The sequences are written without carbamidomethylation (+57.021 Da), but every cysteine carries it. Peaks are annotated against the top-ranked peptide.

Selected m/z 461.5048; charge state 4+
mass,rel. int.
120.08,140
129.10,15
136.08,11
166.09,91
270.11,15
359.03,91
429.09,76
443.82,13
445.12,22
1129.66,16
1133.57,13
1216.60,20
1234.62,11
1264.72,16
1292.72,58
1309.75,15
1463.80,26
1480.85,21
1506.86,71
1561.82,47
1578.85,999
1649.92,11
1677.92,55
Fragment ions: y1 +F 166.09 | b11 1309.75 | b14 +PGD 1578.85 | b15 +V 1677.92 | b10-NH3 1129.66 | b11-NH3 1292.72 | b14-NH3 1561.82 | a15 1649.92 | internal-PGD 270.11 | Imm-F 120.08 | Imm-Y 136.08
Best match: LLRRPPGREAYPGDVF (90%)
Mods: none
Formula: C84H131N25O22
Precursor mass error: +0.0 ppm
Explained intensity: 79%
Cleavages seen: 3 of 15
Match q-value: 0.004
From protein: ATP synthase F(1) complex subunit alpha, mitochondrial (Atp5f1a, Q03265)
Protein positions: 327-342
Precursor neutral mass: 1841.990 Da
Residues whose order the peaks leave open: L1-Y11, P12-D14

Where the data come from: Taxonomy: Mus musculus. Protease treatment was omitted before the peptides were measured. What were the spectra measured on? Q Exactive.